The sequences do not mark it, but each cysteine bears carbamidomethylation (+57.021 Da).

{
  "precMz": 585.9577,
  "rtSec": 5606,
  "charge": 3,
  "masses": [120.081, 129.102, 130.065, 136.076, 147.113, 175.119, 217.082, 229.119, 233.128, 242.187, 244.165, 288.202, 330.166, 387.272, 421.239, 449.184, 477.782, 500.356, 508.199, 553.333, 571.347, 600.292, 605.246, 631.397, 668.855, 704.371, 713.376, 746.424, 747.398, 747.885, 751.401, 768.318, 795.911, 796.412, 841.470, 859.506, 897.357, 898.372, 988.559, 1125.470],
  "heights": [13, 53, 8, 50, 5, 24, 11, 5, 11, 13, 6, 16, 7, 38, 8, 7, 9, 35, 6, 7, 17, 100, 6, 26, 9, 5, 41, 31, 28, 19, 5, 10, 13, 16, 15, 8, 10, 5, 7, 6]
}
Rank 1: YPSAPEVELDMLVIR with an aluminium ion in place of three protons (+23.958 Da); the site is not settled
Reliability: 90%
Other possibilities: none in contention
Organism: Dicentrarchus labrax
Neutral mass: 1754.851 Da
Assignments: {"y1": 175.119, "y2": 288.202, "y3": 387.272, "y4": 500.356, "y5": 631.397, "y6": 746.424, "y7": 859.506, "y8": 988.559, "b7": 768.318, "b8": 897.357, "b10": 1125.470, "a2": 233.128, "imm(Y)": 136.076}

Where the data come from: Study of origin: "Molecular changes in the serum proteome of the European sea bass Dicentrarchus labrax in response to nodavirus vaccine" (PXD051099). The sample is from Dicentrarchus labrax. The study characterises the serum proteome of European sea bass by shotgun proteomics and compares serum from fish vaccinated against red-spotted grouper nervous necrosis nodavirus (RGNNV) with serum from unvaccinated fish. Sample details: material: blood serum. Digestion: trypsin. Mass spectrometer: Orbitrap Exploris 480.